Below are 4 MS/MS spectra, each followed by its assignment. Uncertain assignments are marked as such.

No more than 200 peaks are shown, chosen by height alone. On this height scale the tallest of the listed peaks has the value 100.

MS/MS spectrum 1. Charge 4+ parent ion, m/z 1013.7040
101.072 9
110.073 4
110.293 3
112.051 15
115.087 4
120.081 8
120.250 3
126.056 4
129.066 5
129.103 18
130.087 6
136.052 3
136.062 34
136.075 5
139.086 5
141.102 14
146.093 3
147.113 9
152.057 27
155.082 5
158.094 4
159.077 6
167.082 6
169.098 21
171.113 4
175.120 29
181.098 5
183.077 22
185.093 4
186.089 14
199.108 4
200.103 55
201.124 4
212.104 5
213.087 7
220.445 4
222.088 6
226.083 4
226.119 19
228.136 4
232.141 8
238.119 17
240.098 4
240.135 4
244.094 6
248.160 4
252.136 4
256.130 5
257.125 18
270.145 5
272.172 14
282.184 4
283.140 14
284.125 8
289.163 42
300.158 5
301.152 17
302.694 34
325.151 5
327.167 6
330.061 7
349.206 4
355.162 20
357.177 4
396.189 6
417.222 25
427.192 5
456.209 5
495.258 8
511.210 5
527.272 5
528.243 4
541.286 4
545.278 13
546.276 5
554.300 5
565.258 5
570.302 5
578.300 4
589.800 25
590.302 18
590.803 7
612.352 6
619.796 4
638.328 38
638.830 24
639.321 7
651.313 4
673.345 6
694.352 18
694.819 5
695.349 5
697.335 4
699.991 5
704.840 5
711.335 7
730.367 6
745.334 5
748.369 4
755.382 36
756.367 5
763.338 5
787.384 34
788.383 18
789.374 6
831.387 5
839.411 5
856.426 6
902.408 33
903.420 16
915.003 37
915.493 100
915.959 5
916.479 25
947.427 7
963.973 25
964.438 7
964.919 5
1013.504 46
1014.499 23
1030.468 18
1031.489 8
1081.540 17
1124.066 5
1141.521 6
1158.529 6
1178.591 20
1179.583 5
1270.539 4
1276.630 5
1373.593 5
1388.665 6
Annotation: nothing assigned
Assignment: none found

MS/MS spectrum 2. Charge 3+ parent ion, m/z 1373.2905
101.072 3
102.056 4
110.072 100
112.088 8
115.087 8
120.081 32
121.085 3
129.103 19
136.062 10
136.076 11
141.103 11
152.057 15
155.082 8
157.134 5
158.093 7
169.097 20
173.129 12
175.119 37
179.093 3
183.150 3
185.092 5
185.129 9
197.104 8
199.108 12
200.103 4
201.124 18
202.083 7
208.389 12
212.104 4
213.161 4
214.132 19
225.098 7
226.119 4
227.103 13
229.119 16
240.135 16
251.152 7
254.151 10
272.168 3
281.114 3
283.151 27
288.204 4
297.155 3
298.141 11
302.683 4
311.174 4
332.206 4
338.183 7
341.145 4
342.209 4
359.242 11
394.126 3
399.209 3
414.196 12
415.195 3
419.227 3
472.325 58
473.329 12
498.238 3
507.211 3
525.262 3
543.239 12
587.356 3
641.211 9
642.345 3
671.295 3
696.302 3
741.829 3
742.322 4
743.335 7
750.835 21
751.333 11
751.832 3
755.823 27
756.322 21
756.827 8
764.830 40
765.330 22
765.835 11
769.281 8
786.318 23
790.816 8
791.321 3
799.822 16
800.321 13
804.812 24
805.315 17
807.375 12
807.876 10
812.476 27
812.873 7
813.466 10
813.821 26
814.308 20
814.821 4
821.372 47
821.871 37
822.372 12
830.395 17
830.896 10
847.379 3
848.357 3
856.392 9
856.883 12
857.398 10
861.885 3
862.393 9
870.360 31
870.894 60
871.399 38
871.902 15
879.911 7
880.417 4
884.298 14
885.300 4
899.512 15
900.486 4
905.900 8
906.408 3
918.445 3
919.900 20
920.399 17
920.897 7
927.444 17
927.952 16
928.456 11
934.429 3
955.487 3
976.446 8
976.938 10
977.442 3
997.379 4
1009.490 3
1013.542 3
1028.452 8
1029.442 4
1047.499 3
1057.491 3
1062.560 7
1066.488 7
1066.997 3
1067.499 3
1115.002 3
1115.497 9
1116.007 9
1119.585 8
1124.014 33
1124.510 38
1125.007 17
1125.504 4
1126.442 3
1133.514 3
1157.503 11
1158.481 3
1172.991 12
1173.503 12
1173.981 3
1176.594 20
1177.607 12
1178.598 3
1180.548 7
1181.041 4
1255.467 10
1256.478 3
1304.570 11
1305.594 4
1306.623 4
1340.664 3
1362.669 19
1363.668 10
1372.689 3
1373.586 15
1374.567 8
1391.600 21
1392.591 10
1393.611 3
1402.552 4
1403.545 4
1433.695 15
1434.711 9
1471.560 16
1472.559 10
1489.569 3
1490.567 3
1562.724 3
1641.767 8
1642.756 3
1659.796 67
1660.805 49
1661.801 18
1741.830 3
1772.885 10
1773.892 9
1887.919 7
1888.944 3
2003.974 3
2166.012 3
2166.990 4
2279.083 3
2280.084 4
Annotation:
y1+ +R 175.119
y2+ +L 288.204
y3+ +A 359.242
y4+ +L 472.325
y5+ +D 587.356
y7+ +PQ 812.476
y8+ +S 899.512
y9+ +Y 1062.560
y10+ +G 1119.585
y11+ +G 1176.594
y13+ +GE 1362.669
y14+ +A 1433.695
y15+ +E 1562.724
y16+ +P 1659.796
y16++ 830.395
y17+ +I 1772.885
y18+ +D 1887.919
y20+ +YD 2166.012
y21+ +L 2279.083
b2+ +RG 214.132
b5+ +S(ph)ME 641.211
b7+ +GA 769.281
b8+ +D 884.298
b9+ +L 997.379
b10+ +E 1126.442
b11+ +E 1255.467
b12+ +F 1402.552
b13+ +S 1489.569
b14++ +H 813.821
b15++ +L 870.360
b16++ +V 919.900
b17++ +L 976.446
b19++ +YD 1115.497
b20++ +D 1172.991
y1-NH3+ 158.093
y3-NH3+ 342.209
b2-NH3+ 197.104
b3-H3PO4+ 283.151
b4-H3PO4+ 414.196
b5-H3PO4+ 543.239
b7-H3PO4+ 671.295
b8-H3PO4+ 786.318
b10-H3PO4+ 1028.452
b11-H3PO4+ 1157.503
b12-H3PO4+ 1304.570
b13-H3PO4+ 1391.600
b13-H2O+ 1471.560
b13-H3PO4++ 696.302
b14-H3PO4++ 764.830
b14-H2O++ 804.812
b15-H3PO4+ 1641.767
b15-H3PO4++ 821.372
b16-H3PO4++ 870.894
b17-H3PO4++ 927.444
b19-H3PO4++ 1066.488
b20-H3PO4++ 1124.014
b21-H3PO4++ 1180.548
int. LA-CO 157.134
int. SP 185.092
int. LA 185.129
int. PE-CO 199.108
int. DL-CO 201.124
int. LV 213.161
int. SH 225.098
int. PQ 226.119
int. PE 227.103
int. DL 229.119
int. HL 251.152
int. PEA 298.141
int. SHL 338.183
int. PQD 341.145
int. YDD 394.126
int. LYDD 507.211
int. PQDLA 525.262
Imm-Q 101.072
Imm-E 102.056
Imm-H 110.072
Imm-R-NH3 112.088
Imm-F 120.081
Imm-Y 136.076
Imm-F isotope 121.085
b4-H3PO4+ isotope 415.195
y4+ isotope 473.329
b14-H3PO4++ isotope 765.330
b14-H3PO4++ 2nd isotope 765.835
b14-H2O++ isotope 805.315
y7+ isotope 813.466
b15-H3PO4++ isotope 821.871
b15-H3PO4++ 2nd isotope 822.372
y16++ isotope 830.896
b16-H3PO4++ isotope 871.399
b16-H3PO4++ 2nd isotope 871.902
b8+ isotope 885.300
b16++ isotope 920.399
b16++ 2nd isotope 920.897
b17-H3PO4++ isotope 927.952
b17-H3PO4++ 2nd isotope 928.456
b17++ isotope 976.938
b17++ 2nd isotope 977.442
b10-H3PO4+ isotope 1029.442
b19-H3PO4++ isotope 1066.997
b19-H3PO4++ 2nd isotope 1067.499
b19++ isotope 1116.007
b20-H3PO4++ isotope 1124.510
b20-H3PO4++ 2nd isotope 1125.007
b20-H3PO4++ 3rd isotope 1125.504
b20++ isotope 1173.503
y11+ isotope 1177.607
y11+ 2nd isotope 1178.598
b21-H3PO4++ isotope 1181.041
b11+ isotope 1256.478
b12-H3PO4+ isotope 1305.594
y13+ isotope 1363.668
b13-H3PO4+ isotope 1392.591
b13-H3PO4+ 2nd isotope 1393.611
b12+ isotope 1403.545
y14+ isotope 1434.711
b13-H2O+ isotope 1472.559
b13+ isotope 1490.567
b15-H3PO4+ isotope 1642.756
y16+ isotope 1660.805
y16+ 2nd isotope 1661.801
y17+ isotope 1773.892
y18+ isotope 1888.944
y20+ isotope 2166.990
y21+ isotope 2280.084
Assignment: RGS(ph)MEGADLEEFSHLVLYDDIPEAGEGGYSPQDLALR at M+1 99%

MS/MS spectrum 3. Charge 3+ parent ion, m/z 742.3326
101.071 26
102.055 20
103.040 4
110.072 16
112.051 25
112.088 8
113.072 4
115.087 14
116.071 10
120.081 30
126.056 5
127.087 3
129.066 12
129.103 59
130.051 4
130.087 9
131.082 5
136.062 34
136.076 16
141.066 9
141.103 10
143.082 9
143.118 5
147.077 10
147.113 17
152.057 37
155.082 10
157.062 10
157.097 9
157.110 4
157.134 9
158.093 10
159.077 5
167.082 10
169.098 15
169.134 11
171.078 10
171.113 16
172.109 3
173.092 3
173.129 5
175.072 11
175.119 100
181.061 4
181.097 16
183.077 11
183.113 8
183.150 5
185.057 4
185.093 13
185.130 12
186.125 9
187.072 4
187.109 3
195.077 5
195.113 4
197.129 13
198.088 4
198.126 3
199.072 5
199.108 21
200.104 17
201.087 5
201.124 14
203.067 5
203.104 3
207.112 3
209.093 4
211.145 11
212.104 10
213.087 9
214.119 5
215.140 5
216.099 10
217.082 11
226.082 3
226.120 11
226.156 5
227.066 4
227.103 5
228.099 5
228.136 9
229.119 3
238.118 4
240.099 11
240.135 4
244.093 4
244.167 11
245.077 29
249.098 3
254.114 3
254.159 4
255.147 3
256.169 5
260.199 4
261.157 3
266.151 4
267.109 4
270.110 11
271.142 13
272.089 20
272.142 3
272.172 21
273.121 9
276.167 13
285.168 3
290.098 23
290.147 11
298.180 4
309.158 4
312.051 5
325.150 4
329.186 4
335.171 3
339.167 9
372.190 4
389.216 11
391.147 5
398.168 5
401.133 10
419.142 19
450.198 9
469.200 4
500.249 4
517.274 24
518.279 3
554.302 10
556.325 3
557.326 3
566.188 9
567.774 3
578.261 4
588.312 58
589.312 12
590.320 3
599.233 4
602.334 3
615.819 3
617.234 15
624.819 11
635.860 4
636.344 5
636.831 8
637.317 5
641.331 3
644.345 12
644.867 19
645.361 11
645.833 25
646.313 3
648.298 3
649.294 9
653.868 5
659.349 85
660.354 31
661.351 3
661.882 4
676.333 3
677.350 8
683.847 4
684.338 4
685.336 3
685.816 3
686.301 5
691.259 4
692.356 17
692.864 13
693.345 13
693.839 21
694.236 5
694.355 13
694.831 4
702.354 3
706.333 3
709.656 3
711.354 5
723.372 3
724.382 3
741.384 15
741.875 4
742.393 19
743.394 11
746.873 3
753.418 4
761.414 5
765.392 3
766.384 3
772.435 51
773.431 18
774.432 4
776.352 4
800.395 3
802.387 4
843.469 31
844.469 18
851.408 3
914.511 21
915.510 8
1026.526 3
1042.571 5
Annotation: nothing assigned
Assignment: unknown

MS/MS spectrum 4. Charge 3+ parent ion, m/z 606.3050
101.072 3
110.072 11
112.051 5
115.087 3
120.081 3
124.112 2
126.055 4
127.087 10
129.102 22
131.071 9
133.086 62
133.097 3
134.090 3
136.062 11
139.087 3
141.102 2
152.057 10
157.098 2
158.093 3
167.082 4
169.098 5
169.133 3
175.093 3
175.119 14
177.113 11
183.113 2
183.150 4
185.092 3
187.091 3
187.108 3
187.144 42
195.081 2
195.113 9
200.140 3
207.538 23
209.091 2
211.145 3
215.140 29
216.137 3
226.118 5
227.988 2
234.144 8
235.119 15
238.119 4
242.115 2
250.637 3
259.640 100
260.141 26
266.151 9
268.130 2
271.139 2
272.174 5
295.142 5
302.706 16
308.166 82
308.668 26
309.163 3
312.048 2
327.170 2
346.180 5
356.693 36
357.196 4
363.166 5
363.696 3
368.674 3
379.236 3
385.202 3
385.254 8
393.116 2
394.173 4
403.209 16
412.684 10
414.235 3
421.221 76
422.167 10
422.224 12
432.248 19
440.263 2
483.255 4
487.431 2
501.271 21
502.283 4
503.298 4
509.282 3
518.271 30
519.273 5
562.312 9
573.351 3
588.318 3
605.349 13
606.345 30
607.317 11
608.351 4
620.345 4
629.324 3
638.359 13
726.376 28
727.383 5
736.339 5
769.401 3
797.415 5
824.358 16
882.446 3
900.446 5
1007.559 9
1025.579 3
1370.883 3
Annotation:
y2+ +SK 234.144
y4+ +PT 432.248
y7+ +PQS(ph) 824.358
y7++ 412.684
b2+ +HP 235.119
b4+ +SV 421.221
b5+ +P 518.271
b5++ 259.640
b6++ +P 308.166
b7++ +P 356.693
y1-H2O+ 129.102
y2-H2O+ 216.137
y4-H2O+ 414.235
y5-H3PO4+ 501.271
y6-H3PO4+ 629.324
y7-H3PO4+ 726.376
y7-H3PO4++ 363.696
y8-H3PO4+ 797.415
y10-H3PO4+ 1007.559
b4-H2O+ 403.209
b5-H2O++ 250.637
int. AP-CO 141.102
int. PS-CO 157.098
int. PS-H2O 167.082
int. AP 169.098
int. PL-CO 183.150
int. PS 185.092
int. SV 187.108
int. PP 195.113
int. PL 211.145
int. PQ 226.118
int. PPLA 379.236
int. PQS(ph) 393.116
Imm-Q 101.072
Imm-H 110.072
b5++ isotope 260.141
b6++ isotope 308.668
b7++ isotope 357.196
b4+ isotope 422.224
b5+ isotope 519.273
y7-H3PO4+ isotope 727.383
Assignment: HPSVPPPPLAPQS(ph)PTSK 99%

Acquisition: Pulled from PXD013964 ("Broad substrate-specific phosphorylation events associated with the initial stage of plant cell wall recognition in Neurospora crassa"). Species sampled: Neurospora crassa. Instrument of acquisition: Q Exactive.